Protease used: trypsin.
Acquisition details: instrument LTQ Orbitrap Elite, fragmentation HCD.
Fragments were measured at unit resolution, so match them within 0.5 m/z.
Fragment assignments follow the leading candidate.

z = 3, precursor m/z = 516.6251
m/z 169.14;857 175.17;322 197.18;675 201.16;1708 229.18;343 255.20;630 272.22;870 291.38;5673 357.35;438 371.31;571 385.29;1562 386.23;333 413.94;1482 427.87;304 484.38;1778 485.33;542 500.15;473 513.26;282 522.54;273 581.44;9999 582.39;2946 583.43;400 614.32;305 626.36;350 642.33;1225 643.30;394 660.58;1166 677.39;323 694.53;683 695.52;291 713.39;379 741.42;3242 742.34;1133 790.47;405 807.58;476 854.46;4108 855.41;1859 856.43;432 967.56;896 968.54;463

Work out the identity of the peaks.
175.17	y(1)
272.22	y(2)
385.29	y(3)
484.38	y(4)
581.44	y(5)
291.38	y(5)++
694.53	y(6)
807.58	y(7)
522.54	y(9)++
660.58	y(11)++
229.18	b(2)
642.33	b(5)
741.42	b(6)
371.31	b(6)++
854.46	b(7)
427.87	b(7)++
967.56	b(8)
255.20	y(2)-NH3
201.16	a(2)
614.32	a(5)
386.23	y(3) 13C
485.33	y(4) 13C
643.30	b(5) 13C
695.52	y(6) 13C
742.34	b(6) 13C
855.41	b(7) 13C
968.54	b(8) 13C

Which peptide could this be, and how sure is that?
DIM[Oxidation]EHVIIPVIPR
Est. probability: 0.99

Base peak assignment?
m/z 581.44 is due to y(5), that is, the last 5 residues (PVIPR), charge 1+.